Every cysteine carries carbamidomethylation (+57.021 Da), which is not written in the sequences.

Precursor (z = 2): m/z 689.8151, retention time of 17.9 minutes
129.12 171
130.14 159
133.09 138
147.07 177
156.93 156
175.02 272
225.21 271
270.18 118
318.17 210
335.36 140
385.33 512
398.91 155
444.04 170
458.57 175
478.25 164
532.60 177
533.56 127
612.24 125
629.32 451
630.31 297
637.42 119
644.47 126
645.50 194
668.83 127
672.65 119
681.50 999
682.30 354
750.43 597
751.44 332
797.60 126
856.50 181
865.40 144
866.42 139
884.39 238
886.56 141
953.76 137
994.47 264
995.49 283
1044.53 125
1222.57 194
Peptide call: RLDEDLAACCR
Assignment confidence: 99%
Alternatives: none in contention
Calculated mass: 1377.6129 Da; Mass error: +2.0 ppm; Backbone bonds with an ion: 9 of 10; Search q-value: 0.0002; Neutral mass: 1377.616 Da
What each peak is:
ion	m/z
y1	175.02
y2	335.36
y5	637.42
y6	750.43
y7	865.40
y8	994.47
y10	1222.57
b2	270.18
b3	385.33
b5	629.32
b8	884.39
b9	1044.53
y2-NH3	318.17
y3-NH3	478.25
a1	129.12
a8	856.50
b5-NH3 or y10++	612.24
y6 M+1	751.44

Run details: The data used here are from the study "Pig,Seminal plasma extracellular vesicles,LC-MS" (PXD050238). The sample was prepared from Sus scrofa domesticus. Experimental condition: strain: Yorkshire; material: seminal plasma extracellular vesicles; extract: ultracentrifugation-isolated vesicles, urea lysis, FASP trypsin digest. Digestion protease: trypsin. Instrument = Orbitrap Fusion; fragmentation = HCD. Fragment m/z values are accurate only to about 0.5.